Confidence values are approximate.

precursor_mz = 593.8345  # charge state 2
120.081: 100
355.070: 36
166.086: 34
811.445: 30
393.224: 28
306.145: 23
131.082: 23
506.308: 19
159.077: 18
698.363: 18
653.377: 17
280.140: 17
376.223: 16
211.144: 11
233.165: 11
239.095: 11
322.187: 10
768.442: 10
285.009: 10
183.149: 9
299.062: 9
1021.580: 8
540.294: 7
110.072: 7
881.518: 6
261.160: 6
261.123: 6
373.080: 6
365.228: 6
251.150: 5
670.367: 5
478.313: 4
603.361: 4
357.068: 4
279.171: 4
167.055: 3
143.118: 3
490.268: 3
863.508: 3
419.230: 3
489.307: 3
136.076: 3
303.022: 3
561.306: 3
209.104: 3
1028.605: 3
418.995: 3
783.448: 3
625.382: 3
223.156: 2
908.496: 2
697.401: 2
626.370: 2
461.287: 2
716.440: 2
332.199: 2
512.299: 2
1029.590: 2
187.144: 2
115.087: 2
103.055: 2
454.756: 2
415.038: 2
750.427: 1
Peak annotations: 166.086 = y1+ +F; 279.171 = y2+ +L; 376.223 = y3+ +P; 489.307 = y4+ +I; 626.370 = y5+ +H; 697.401 = y6+ +A; 768.442 = y7+ +A; 881.518 = y8+ +L; 1028.605 = y9+ +F; 159.077 = b2+ +SA; 306.145 = b3+ +F; 419.230 = b4+ +L; 490.268 = b5+ +A; 561.306 = b6+ +A; 698.363 = b7+ +H; 811.445 = b8+ +I; 908.496 = b9+ +P; 454.756 = b9++; 1021.580 = b10+ +L; 261.160 = y2-H2O+; 131.082 = a2+; 670.367 = a7+; 783.448 = a8+; 183.149 = IP-CO internal; 209.104 = AH internal; 211.144 = IP internal; 223.156 = HI-CO internal; 251.150 = HI internal; 280.140 = AAH internal; 322.187 = AHI internal; 332.199 = AFL internal; 393.224 = LAAH internal; 461.287 = HIPL internal; 110.072 = imm. H; 120.081 = imm. F
Leading candidate: SAFLAAHIPLF
Confidence in the match: secure, 99%
Also possible: none
Modifications: none; Formula: C59H87N13O13; Theoretical neutral mass: 1185.6546 Da; Precursor error: -0.2 ppm; Order taken from the database: S1-A2

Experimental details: organism=Homo sapiens. Recorded for this sample: strain: Jurkat; extract: K-GG peptide immunoprecipitation; method: SILAC triple labelling (light/medium/heavy), basic reversed-phase fractionation; fraction: basic reversed-phase fraction 7. The data were collected using HCD fragmentation.